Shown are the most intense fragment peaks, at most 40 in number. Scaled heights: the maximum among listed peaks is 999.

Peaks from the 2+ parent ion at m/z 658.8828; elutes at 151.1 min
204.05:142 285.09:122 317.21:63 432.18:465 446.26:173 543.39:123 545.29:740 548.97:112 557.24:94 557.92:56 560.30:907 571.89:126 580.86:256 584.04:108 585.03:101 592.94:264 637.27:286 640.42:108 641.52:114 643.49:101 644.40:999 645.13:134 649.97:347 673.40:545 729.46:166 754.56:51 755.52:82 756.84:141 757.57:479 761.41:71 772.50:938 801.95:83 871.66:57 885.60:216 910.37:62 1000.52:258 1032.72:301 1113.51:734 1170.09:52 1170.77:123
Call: (+43.01)-IQFIVLNELGK - fairly high, 90%
Molecular formula: C61H101N15O17; Theoretical neutral mass: 1315.7500 Da; Mass error: +0.8 ppm; Intensity explained: 80%; Bond coverage: 10 of 10; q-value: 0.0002; Source protein: 3-dehydroquinate synthase (aroB, P31102); Position in protein: 328-338; Protein's organism: Bacillus subtilis; Neutral mass: 1315.751 Da
Annotated peaks: 204.05 -> y2 | 285.09 -> b2 | 317.21 -> y3 | 432.18 -> b3 | 446.26 -> y4 | 545.29 -> b4 | 560.30 -> y5 | 571.89 -> y10-H2O²⁺ | 580.86 -> y10²⁺ | 644.40 -> b5 | 649.97 -> p-H2O²⁺ | 673.40 -> y6 | 729.46 -> a6 | 754.56 -> y7-H2O | 755.52 -> y7-NH3 | 757.57 -> b6 | 772.50 -> y7 | 871.66 -> b7 | 885.60 -> y8 | 1000.52 -> b8 | 1032.72 -> y9 | 1113.51 -> b9 | 1170.77 -> b10

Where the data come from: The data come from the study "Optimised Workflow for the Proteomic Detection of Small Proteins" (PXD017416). The sample is from Bacillus subtilis subsp. subtilis str. 168. Recorded for this sample: strain: 168 trp+; material: cells; extract: Lys-C digest; method: LTQ Orbitrap Elite, CID. The spectra were recorded with CID fragmentation. Fragments were measured at unit resolution, so match them within 0.5 m/z.